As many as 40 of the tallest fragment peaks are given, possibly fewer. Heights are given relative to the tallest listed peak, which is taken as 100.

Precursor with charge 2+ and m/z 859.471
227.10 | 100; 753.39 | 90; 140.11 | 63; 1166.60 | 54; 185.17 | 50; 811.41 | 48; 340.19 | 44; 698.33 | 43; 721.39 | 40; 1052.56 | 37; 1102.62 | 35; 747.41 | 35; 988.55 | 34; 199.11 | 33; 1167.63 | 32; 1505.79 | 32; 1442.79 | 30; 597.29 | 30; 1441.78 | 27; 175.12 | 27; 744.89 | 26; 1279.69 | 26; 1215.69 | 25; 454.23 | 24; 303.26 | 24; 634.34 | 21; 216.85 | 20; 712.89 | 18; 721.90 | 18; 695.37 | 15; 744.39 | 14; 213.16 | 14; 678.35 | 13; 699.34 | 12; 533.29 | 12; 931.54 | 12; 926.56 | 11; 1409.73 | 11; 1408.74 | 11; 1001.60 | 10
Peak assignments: 175.12 -> y1+, 597.29 -> y5+, 698.33 -> y6+, 811.41 -> y7+, 1052.56 -> y9+, 1166.60 -> y10+, 1279.69 -> y11+, 1408.74 -> y12+, 1505.79 -> y13+, 753.39 -> y13++, 213.16 -> b2+, 533.29 -> y5-CH4SO+, 634.34 -> y6-CH4SO+, 931.54 -> y8-CH4SO+, 1215.69 -> y11-CH4SO+, 1441.78 -> y13-CH4SO+, 744.39 -> y13-H2O++, 744.89 -> y13-NH3++, 185.17 -> a2+, 199.11 -> int. PE-CO, 227.10 -> int. PE, 340.19 -> int. IPE, 454.23 -> int. PELN, 1409.73 -> y12+ 13C, 1442.79 -> y13-CH4SO+ 13C
Match: VIPELNGK(prop)LTGM(ox)AFR
Certainty: good, 90%
Not ruled out: none close
Mods: propionylation on K8 and oxidation on M12
Bond coverage: 9 of 14
From protein: Glyceraldehyde-3-phosphate dehydrogenase (GAPDH, P04406)
Taxon: Homo sapiens
Observed mass: 1716.927 Da
Stretches of unproven order: V1-I2, G7-K8, G11-F14

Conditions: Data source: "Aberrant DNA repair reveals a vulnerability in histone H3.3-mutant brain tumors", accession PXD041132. Material from Homo sapiens was analysed. Conditions of this sample: run type: blank. The sample was digested using trypsin. Instrument: Q Exactive HF; fragmentation: HCD.